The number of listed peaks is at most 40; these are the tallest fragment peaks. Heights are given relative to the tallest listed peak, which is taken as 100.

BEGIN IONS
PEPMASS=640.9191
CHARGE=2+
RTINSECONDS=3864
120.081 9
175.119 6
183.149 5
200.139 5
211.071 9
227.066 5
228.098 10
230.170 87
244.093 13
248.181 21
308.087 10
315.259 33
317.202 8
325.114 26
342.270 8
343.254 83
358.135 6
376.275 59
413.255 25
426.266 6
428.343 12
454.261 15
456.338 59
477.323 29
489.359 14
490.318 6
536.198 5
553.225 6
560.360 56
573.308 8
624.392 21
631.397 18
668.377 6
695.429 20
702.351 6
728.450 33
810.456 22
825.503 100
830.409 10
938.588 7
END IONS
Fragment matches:
tag ion	230.170
a1	315.259
b1	343.254
y1	376.275
y6++	413.255
a2	428.343
b2	456.338
y3	560.360
y4	631.397
y5	728.450
y6	825.503
y7	938.588
ID: [TMT6plex]-IIPPAPSK[TMT6plex]
Probability: 99%
Next best: nothing close
Modifications: a TMT 6/10/11-plex tag on the N-terminus and a TMT 6/10/11-plex tag on K8
Elemental formula: C55[13C]8H107N11[15N]2O14
Cleavages seen: 6 of 7
Stretches of unproven order: P6-S7

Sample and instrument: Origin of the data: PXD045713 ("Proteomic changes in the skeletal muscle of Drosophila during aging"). The analysed material came from Drosophila melanogaster. Sample conditions: run type: fraction series; strain: w1118; material: thorax (skeletal muscle), male; mixed conditions: age 1 week and 8 weeks; fraction: 9. Enzymatic digestion was performed using trypsin. Which instrument and fragmentation? Orbitrap Fusion and HCD.